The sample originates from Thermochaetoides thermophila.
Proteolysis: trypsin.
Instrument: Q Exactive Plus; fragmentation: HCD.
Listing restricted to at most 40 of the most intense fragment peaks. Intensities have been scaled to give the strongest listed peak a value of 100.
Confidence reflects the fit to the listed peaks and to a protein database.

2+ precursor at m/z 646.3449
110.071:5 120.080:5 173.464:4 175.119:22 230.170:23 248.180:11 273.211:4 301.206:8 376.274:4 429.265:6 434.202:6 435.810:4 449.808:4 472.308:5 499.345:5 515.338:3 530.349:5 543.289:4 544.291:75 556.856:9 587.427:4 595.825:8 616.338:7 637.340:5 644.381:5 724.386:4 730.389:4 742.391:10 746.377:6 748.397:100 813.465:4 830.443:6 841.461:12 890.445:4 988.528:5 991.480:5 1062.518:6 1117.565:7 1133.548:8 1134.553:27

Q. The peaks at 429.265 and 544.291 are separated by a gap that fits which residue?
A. The gap amounts to 115.026; the matching residue is aspartate (D) at residue mass 115.027.

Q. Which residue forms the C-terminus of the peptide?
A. Arginine, written R.

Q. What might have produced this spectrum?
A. [+229.1629]-AQDPTVFER
Chance of being right: 99%

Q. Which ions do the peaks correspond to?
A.
ion	m/z
y1	175.12
y6	748.40
y8	991.48
b1	301.21
b2	429.27
b3	544.29
b5	742.39
b6	841.46
b7	988.53
b8	1117.57
y3-NH3	434.20
y6-H2O	730.39
b5-H2O	724.39
a1	273.21
a6	813.47
precursor-H2O++	637.34
immonium F	120.08
tag ion	230.17